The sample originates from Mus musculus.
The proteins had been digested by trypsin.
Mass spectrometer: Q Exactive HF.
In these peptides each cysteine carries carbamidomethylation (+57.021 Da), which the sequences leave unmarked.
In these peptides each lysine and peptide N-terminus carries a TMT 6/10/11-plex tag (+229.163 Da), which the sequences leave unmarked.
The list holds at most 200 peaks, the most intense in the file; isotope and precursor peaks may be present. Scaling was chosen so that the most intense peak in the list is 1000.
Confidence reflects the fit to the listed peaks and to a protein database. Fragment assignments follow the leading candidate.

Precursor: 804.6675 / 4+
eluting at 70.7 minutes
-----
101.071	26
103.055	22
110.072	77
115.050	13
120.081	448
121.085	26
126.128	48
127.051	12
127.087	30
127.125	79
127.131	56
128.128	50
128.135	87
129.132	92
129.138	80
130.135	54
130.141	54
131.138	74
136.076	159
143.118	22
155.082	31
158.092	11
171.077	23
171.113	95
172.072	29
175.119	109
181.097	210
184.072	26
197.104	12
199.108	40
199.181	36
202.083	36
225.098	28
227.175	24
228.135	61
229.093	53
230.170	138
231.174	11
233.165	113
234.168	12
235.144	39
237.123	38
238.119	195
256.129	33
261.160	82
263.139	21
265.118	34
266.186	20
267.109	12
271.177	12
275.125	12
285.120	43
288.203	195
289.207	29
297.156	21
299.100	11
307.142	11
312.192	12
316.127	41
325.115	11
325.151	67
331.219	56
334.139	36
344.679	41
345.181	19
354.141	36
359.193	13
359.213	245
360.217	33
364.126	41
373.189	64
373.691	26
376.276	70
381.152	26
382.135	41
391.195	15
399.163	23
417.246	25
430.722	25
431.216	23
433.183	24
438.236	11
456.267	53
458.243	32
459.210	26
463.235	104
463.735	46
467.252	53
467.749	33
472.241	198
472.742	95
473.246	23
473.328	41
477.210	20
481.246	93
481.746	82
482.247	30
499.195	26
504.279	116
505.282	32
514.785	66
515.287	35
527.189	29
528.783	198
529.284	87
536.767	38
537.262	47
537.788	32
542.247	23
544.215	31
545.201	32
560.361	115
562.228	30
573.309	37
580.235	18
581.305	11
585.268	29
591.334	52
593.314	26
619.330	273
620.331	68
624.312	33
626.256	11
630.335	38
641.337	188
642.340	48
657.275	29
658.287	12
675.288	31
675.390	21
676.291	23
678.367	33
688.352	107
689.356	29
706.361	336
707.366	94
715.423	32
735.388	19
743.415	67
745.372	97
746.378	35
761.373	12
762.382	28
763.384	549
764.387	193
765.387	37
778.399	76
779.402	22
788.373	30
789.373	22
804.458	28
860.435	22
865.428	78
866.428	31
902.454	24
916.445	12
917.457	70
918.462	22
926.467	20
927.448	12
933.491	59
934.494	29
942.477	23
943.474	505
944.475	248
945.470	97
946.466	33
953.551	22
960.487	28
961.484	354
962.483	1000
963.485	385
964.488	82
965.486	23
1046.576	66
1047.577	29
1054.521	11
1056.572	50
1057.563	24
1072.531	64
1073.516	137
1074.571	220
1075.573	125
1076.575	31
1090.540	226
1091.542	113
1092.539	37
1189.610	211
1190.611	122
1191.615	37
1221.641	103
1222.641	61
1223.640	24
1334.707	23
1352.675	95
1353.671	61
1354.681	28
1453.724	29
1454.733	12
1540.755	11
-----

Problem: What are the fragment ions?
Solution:
immonium Q 101.071
immonium H 110.072
internal GG 115.050
immonium F 120.081
immonium F M+1 121.085
reporter ion 126.128
internal GP-CO 127.087
reporter ion 127.125
reporter ion 127.131
reporter ion 128.128
reporter ion 128.135
reporter ion 129.132
reporter ion 129.138
reporter ion 130.135
reporter ion 130.141
reporter ion 131.138
immonium Y 136.076
internal LG-CO 143.118
internal GP 155.082
y(1)-NH3 158.092
internal LG 171.113
internal GN 172.072
y(1) 175.119
internal PT-H2O 181.097
internal NS-H2O 184.072
internal SH-CO 197.104
internal PT 199.108
internal LL-CO 199.181
internal NS 202.083
internal SH 225.098
internal LL 227.175
internal VQ 228.135
internal GGN 229.093
whole tag 230.170
whole tag M+1 231.174
internal LF-CO 233.165
internal LF-CO M+1 234.168
internal YV-CO 235.144
internal TY-CO 237.123
internal GPT-H2O 238.119
internal GPT 256.129
internal LF 261.160
internal YV 263.139
internal TY 265.118
y(2)-NH3 271.177
internal HH 275.125
y(2) 288.203
y(2) M+1 289.207
internal PTL 312.192
internal GGNS 316.127
a(1) 331.219
internal HSE 354.141
b(1) 359.213
b(1) M+1 360.217
internal YVQ 391.195
y(3) 417.246
b(2) 456.267
internal PSHH 459.210
y(4) 504.279
y(4) M+1 505.282
y(9)-H2O++ 536.767
y(9)-NH3++ 537.262
a(3) 591.334
b(3) 619.330
b(3) M+1 620.331
y(5)-NH3 624.312
y(5) 641.337
y(5) M+1 642.340
internal PSHHSE 675.288
internal PSHHSE M+1 676.291
a(4) 678.367
b(4)-H2O 688.352
b(4)-H2O M+1 689.356
b(4) 706.361
b(4) M+1 707.366
a(5) 735.388
b(5)-H2O 745.372
b(5)-H2O M+1 746.378
y(6)-NH3 761.373
b(5) 763.384
b(5) M+1 764.387
b(5) M+2 765.387
y(6) 778.399
y(6) M+1 779.402
b(6) 860.435
y(7) 865.428
y(7) M+1 866.428
a(7) 933.491
a(7) M+1 934.494
b(7)-H2O 943.474
b(7)-H2O M+1 944.475
b(7) 961.484
y(8) 962.483
y(8) M+1 963.485
y(8) M+2 964.488
y(8) M+3 965.486
a(8) 1046.576
a(8) M+1 1047.577
y(9)-H2O 1072.531
y(9)-NH3 1073.516
b(8) 1074.571
b(8) M+1 1075.573
b(8) M+2 1076.575
y(9) 1090.540
y(9) M+1 1091.542
y(9) M+2 1092.539
y(10) 1189.610
y(10) M+1 1190.611
y(10) M+2 1191.615
b(9) 1221.641
b(9) M+1 1222.641
b(9) M+2 1223.640
y(11) 1352.675
y(11) M+1 1353.671
y(11) M+2 1354.681
y(12) 1453.724
y(12) M+1 1454.733
y(13) 1540.755

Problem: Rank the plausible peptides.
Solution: EPYSGPTLFLLGGNSTYVQPSHHSEIR [99%]

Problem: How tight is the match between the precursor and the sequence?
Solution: Referenced to the computed m/z of 804.6635, the error is +4.9 ppm.

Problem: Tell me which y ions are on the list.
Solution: y1, y2, y3, y4, y5, y6, y7, y8, y9, y10, y11, y12 and y13.

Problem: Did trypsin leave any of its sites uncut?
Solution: No site was missed.

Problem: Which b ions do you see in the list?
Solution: b1, b2, b3, b4, b5, b6, b7, b8 and b9.